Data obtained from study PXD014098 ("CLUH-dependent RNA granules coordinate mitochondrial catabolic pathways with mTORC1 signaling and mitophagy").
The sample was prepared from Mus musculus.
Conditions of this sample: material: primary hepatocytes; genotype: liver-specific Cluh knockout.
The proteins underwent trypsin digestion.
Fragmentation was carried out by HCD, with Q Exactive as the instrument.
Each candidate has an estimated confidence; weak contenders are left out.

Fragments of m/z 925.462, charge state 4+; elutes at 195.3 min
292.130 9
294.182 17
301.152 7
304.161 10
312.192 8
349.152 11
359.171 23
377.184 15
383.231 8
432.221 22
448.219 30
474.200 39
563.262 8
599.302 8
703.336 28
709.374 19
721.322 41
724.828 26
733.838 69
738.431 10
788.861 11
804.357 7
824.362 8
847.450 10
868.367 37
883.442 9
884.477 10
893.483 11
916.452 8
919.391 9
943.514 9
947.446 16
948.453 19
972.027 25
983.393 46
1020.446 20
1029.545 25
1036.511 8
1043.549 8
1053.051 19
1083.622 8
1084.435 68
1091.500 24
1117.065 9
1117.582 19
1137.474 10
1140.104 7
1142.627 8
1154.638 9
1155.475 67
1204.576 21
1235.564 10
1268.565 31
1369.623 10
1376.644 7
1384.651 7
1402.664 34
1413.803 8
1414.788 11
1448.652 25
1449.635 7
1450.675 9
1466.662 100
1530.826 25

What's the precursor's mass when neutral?
Mass (neutral) 3697.819 Da, computed as (m/z − 1.00728) × 4.

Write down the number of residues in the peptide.
35 amino acid residues.

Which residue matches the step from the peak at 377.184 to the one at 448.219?
gap=71.035; residue=alanine (A); residue mass=71.037

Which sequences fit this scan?
FTQAGSEVSALLGRIPSAVGYQPTLATDM(ox)GTMQER, highly likely, 95%

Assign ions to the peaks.
292.130 [YQ internal] | 294.182 [PTL-H2O internal] | 301.152 [TQA internal] | 304.161 [y2] | 312.192 [PTL internal] | 349.152 [GYQ internal] | 359.171 [b3-H2O] | 377.184 [b3] | 383.231 [PTLA internal] | 432.221 [y3] | 448.219 [b4] | 563.262 [y4] | 599.302 [PTLATD internal] | 709.374 [b14++] | 721.322 [b7] | 724.828 [y13-H2O++] | 733.838 [y13++] | 788.861 [y14-H2O++] | 868.367 [y7] | 884.477 [b18-H2O++] | 893.483 [b18++] | 919.391 [y8-CH4SO] | 983.393 [y8] | 1020.446 [y9-CH4SO] | 1036.511 [y29+++] | 1053.051 [b21++] | 1084.435 [y9] | 1137.474 [y10-H2O] | 1155.475 [y10] | 1268.565 [y11] | 1369.623 [y12] | 1402.664 [y13-CH4SO] | 1448.652 [y13-H2O] | 1449.635 [y13-NH3] | 1466.662 [y13] | 1530.826 [b15]

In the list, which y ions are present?
y2, y3, y4, y7, y8, y9, y10, y11, y12, y13 and y29.

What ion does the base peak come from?
m/z 1466.662, ion y13, the last 13 residues (PTLATDMGTMQER), charge 1+.

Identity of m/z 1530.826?
The identity of the m/z 1530.826 peak is b15: the first 15 residues (FTQAGSEVSALLGRI), charge 1+.

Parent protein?
ATP synthase F(1) complex catalytic subunit beta, mitochondrial (Atp5f1b, P56480), residues 311 to 345.